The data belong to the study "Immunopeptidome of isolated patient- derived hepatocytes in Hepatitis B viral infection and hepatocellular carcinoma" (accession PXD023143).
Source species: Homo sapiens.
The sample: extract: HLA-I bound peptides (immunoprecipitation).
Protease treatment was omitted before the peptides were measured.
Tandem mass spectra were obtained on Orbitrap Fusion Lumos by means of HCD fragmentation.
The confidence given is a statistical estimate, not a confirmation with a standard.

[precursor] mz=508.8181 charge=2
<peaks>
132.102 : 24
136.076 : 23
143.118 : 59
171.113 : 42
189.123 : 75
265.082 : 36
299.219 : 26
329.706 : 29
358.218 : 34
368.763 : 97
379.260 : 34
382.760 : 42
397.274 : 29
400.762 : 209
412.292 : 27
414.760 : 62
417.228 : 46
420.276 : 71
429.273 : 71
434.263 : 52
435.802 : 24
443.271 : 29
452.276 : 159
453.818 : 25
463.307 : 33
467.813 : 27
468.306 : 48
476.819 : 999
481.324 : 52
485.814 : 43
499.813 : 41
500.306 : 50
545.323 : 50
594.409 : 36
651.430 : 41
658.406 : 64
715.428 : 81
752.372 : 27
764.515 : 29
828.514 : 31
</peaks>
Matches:
- RM[Oxidation]IKLGLGI (confidence 99%)
Mods: oxidation on M2 | Elemental formula: C45H85N13O11S | Calculated monoisotopic mass: 1015.6212 Da | Matched intensity: 64% | Bond coverage: 6 of 8 | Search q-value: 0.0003 | Neutral mass: 1015.622 Da
Labelled peaks:
132.10: y1
189.12: y2
417.23: b3
545.32: b4
658.41: b5
329.71: b5(2+)
715.43: b6
358.22: b6(2+)
828.51: b7
414.76: b7(2+)
443.27: b8(2+)
171.11: y2-18
481.32: b4-64
594.41: b5-64
651.43: b6-64
764.52: b7-64
434.26: b8-18(2+)
476.82: prec-64(2+)
499.81: prec-18(2+)
500.31: prec-17(2+)
412.29: internal-IKLG